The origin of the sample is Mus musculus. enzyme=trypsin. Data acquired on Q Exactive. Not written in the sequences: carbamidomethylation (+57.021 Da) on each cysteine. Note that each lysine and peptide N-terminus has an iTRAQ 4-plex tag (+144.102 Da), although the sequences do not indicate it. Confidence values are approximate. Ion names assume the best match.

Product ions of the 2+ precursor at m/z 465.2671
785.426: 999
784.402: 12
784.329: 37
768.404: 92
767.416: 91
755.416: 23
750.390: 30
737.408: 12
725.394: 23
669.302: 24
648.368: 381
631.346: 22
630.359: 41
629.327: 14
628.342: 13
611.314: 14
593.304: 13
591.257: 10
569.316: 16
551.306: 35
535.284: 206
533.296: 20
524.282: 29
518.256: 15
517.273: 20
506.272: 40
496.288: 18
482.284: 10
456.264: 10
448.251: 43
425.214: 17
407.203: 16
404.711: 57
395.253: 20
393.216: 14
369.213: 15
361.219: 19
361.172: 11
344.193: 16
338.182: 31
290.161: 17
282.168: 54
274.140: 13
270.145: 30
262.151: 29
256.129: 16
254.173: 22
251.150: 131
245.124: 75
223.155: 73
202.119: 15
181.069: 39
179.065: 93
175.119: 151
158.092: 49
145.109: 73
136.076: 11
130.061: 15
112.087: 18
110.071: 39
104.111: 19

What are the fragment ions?
m/z 175.119: y1
m/z 262.151: y2
m/z 361.219: y3
m/z 448.251: y4
m/z 535.284: y5
m/z 648.368: y6
m/z 282.168: b1
m/z 395.253: b2
m/z 482.284: b3
m/z 569.316: b4
m/z 755.416: b6
m/z 158.092: y1-17
m/z 245.124: y2-17
m/z 344.193: y3-17
m/z 517.273: y5-18
m/z 518.256: y5-17
m/z 630.359: y6-18
m/z 631.346: y6-17
m/z 551.306: b4-18
m/z 737.408: b6-18
m/z 254.173: a1
m/z 456.264: precursor-18(2+)
m/z 256.129: int. SSV-18
m/z 274.140: int. SSV
m/z 361.172: int. SSVS
m/z 110.071: immonium H
m/z 112.087: immonium R-17
m/z 145.109: intact tag

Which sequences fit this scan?
HLSSVSR
Confidence: high